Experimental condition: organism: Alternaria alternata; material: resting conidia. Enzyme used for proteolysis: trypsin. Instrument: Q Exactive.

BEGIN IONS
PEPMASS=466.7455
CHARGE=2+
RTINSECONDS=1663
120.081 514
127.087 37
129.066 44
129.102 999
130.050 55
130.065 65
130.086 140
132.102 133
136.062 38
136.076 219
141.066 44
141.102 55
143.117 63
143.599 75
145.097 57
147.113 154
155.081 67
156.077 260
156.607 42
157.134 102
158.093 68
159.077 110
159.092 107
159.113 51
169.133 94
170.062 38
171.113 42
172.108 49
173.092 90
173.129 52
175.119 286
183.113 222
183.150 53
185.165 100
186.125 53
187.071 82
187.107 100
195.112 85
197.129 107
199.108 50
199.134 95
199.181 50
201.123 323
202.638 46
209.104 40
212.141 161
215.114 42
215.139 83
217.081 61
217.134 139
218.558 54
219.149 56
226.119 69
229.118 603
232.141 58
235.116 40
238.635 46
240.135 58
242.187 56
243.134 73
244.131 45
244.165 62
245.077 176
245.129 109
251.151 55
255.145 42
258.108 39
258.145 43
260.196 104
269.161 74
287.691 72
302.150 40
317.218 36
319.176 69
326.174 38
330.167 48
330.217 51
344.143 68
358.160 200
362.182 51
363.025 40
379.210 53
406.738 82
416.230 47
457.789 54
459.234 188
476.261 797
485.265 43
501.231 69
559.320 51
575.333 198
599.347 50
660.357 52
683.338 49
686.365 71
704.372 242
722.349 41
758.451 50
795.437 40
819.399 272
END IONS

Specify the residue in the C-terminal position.
That is arginine (R).

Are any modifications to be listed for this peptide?
No reportable modification.

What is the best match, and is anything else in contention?
IDEVPFGR, 0.99

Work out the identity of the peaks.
{"175.119": "y1", "232.141": "y2", "379.210": "y3", "476.261": "y4", "238.635": "y4^2+", "575.333": "y5", "704.372": "y6", "819.399": "y7", "229.118": "b2", "358.160": "b3", "158.093": "y1-17", "215.114": "y2-17", "362.182": "y3-17", "459.234": "y4-17", "686.365": "y6-18", "683.338": "b6-18", "201.123": "a2", "330.167": "a3", "302.150": "internal-PFG", "326.174": "internal-EVP", "344.143": "internal-DEV", "120.081": "immonium F"}